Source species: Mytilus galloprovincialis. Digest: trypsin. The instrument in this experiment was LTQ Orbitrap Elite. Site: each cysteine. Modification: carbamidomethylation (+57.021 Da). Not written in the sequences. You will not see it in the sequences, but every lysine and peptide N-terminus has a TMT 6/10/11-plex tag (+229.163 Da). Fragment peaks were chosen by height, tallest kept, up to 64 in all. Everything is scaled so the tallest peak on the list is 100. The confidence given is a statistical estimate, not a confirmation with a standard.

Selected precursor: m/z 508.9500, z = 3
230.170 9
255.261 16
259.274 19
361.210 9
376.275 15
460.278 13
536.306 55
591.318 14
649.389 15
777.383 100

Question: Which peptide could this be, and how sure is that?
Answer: MVMADVLCK (prob. 99%)

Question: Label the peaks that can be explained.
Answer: {"230.170": "whole tag", "361.210": "b1", "376.275": "y1", "460.278": "b2", "536.306": "y2", "591.318": "b3", "649.389": "y3", "777.383": "b5"}

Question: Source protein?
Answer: Leucyl aminopeptidase (MGAL_10B063438, A0A8B6EFR5), residues 354 to 362.